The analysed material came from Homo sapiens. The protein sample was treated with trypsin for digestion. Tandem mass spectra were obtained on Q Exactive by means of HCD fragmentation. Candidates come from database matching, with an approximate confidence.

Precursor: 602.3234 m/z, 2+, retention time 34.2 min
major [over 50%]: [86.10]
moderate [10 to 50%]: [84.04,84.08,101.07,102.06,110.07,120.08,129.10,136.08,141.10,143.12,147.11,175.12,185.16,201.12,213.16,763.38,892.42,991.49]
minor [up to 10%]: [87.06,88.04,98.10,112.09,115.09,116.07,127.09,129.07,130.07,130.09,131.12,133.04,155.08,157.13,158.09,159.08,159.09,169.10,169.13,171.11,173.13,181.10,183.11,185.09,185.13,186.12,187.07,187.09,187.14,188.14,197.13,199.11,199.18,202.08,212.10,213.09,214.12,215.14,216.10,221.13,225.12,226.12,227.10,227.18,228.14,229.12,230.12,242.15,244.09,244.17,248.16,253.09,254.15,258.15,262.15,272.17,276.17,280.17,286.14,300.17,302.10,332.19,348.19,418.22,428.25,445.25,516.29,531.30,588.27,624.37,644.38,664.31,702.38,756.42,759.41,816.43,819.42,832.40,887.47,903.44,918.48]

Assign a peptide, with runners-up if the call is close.
VIVEVC[+57.0215]EVTR
Conf.: 0.99
Competing matches: nothing close

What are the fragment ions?
immonium E-H2O (84.04); immonium L/I (86.10); immonium E (102.06); immonium R-NH3 (112.09); immonium C(cam) (133.04); y1-NH3 (158.09); y1 (175.12); a2 (185.16); b2 (213.16); y2 (276.17); y5 (664.31); y6 (763.38); y7 (892.42); y8 (991.49)

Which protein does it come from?
Thioredoxin-interacting protein (TXNIP, Q9H3M7), residues 31 to 40.

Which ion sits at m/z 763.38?
The signal at m/z 763.38 corresponds to y6, namely the last 6 residues (VCEVTR), charge 1+.